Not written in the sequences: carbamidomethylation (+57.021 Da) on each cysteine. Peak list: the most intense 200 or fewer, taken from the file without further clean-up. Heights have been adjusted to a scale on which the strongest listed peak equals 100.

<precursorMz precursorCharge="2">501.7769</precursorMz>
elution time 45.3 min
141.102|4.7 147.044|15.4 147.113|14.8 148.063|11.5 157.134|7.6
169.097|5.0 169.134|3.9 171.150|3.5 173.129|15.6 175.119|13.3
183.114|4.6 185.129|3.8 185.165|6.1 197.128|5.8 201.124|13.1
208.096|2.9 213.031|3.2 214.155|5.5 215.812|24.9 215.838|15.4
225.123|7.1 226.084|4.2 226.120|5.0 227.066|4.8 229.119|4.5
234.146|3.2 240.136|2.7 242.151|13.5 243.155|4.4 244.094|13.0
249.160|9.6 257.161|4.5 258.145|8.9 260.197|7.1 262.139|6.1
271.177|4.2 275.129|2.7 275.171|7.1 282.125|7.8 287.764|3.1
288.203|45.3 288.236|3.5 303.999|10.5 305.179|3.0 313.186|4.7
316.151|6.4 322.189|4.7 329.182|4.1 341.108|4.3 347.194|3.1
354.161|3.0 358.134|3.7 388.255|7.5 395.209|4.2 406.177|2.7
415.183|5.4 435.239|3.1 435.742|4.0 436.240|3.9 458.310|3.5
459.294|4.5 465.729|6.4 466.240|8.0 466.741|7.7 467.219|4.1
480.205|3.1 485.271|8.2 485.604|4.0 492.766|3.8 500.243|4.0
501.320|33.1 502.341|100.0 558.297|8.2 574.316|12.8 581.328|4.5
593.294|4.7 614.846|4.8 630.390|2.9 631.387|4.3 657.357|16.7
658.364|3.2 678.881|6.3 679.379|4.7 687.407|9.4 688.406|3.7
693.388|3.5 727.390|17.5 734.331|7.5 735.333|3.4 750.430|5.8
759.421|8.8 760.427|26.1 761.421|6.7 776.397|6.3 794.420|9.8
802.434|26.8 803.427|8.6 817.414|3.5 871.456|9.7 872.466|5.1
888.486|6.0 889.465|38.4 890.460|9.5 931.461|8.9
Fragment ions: y1 = 147.11, y2 = 275.17, y3 = 388.26, y4 = 459.29, y5 = 574.32, y6 = 687.41, y7 = 802.43, y8 = 889.47, b2 = 201.12, b3 = 316.15, y2-18 = 257.16, y2-17 = 258.15, y8-18 = 871.46, b2-18 = 183.11, a2 = 173.13, internal-ALQ = 313.19, internal-DLDA = 415.18, y6 M+1 = 688.41, y8-18 M+1 = 872.47, y8 M+1 = 890.46
Best candidate: LSDLDALQK 0.99
Precursor error: -0.1 ppm | Intensity explained: 23% | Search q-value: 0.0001 | Protein: CAP-Gly domain containing linker protein 1 (CLIP1, A0A3Q1MMB2) | Species: Bos taurus

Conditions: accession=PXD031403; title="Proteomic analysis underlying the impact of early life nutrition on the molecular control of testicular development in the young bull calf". The analysed material came from Bos taurus. The sample: material: testes parenchyma. Proteins were subjected to digestion with trypsin. The measurements used Q Exactive as the mass spectrometer and HCD for fragmentation.